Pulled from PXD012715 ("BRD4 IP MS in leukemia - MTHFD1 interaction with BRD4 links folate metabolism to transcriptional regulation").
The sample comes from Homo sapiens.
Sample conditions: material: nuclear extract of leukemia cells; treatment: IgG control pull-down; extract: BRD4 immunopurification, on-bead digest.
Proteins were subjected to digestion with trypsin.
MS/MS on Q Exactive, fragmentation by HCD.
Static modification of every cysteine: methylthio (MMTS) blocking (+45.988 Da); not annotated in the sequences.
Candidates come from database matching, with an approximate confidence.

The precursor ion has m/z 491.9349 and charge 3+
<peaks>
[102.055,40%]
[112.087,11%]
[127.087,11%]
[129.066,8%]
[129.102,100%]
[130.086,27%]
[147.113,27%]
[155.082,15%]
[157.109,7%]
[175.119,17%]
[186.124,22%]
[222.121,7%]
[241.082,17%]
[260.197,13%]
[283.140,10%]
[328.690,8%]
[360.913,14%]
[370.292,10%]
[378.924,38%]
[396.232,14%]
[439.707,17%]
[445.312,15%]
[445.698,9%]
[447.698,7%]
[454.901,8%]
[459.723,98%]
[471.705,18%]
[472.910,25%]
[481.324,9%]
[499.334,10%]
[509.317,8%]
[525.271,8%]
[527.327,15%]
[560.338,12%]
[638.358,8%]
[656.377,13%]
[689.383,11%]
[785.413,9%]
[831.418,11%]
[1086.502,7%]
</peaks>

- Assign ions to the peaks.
  y1 +K (147.113); y2 +L (260.197); y4 +GK (445.312); y5 +D (560.338); y6 +E (689.383); b4 (527.327); b5 +E (656.377); b5++ (328.690); b6 +E (785.413); b9 +EDG (1086.502); y1-H2O (129.102); y1-NH3 (130.086); b4-H2O (509.317); b5-H2O (638.358); a3 (370.292); a4 (499.334); imm E (102.055); imm R-NH3 (112.087)

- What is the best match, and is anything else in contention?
  RKLEEEEDGKLK (0.99)

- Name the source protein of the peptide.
  DNA topoisomerase 1 (TOP1, P11387), residues 163 to 174.

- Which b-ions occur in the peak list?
  b4, b5, b6 and b9.